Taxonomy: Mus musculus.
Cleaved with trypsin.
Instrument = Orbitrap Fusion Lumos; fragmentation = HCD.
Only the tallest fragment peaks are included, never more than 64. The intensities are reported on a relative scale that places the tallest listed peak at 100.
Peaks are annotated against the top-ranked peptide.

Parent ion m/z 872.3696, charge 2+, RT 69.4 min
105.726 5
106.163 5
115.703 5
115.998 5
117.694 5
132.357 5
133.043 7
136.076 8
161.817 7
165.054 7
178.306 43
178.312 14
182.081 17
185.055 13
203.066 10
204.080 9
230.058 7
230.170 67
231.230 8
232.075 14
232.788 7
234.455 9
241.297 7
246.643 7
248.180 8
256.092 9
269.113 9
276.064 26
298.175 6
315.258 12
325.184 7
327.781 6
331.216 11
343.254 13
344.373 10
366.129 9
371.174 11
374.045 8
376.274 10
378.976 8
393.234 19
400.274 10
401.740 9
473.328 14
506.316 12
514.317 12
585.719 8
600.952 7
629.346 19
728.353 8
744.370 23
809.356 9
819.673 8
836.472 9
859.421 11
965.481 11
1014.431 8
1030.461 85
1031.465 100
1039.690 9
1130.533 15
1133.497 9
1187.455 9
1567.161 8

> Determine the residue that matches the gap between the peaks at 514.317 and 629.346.
With a residue mass of 115.027, aspartate (D) matches the gap of 115.029.

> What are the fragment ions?
182.081  y1 +Y
269.113  y2 +S
343.254  b1 +(tmt)-I
400.274  b2 +G
514.317  b3 +N
629.346  b4 +D
744.370  b5 +D
1030.461  b8 +NGD
366.129  y3-H2O
315.258  a1
133.043  imm. C(cam)
136.076  imm. Y
230.170  intact tag
1031.465  b8 13C

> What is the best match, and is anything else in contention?
1. (tmt)-IGNDDNGDVAC(cam)DSY | 0.99

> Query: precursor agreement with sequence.
Using the theoretical m/z of 872.3701, one obtains an error of -0.6 ppm.